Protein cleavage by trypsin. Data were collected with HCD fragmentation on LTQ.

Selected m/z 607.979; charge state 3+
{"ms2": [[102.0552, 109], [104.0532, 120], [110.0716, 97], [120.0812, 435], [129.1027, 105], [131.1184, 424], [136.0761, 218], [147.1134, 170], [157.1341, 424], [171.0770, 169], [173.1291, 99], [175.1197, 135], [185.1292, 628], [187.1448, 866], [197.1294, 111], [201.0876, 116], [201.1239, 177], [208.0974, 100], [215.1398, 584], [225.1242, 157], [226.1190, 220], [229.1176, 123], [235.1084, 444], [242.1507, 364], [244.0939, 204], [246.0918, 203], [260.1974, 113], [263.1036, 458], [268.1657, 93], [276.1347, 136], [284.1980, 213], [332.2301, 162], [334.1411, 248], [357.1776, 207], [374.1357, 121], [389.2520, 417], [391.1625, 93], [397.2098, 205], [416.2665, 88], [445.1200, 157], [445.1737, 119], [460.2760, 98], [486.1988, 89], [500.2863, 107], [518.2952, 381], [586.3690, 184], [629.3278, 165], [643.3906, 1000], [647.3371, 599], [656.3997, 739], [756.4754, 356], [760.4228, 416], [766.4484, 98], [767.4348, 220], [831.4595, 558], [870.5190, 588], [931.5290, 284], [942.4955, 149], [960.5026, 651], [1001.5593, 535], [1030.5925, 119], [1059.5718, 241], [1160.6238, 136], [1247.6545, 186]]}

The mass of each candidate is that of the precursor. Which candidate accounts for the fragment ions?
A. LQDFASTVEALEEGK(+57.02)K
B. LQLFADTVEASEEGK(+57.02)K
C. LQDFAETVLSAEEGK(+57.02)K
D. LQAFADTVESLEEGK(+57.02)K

A, that is, LQDFASTVEALEEGK(+57.02)K.

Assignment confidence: probable, 90%
Matched peaks:
- 102.06: Imm-E
- 120.08: Imm-F
- 129.10: y1-18
- 147.11: y1
- 225.12: b2-17
- 242.15: b2
- 332.23: y2
- 334.14: int(DFA)
- 357.18: b3
- 389.25: y3
- 391.16: int(QDF)
- 500.29: y4-18
- 518.30: y4
- 629.33: y5-18
- 647.34: y5
- 760.42: y6
- 831.46: y7
- 942.50: y8-18
- 960.50: y8
- 1059.57: y9
- 1160.62: y10
- 1247.65: y11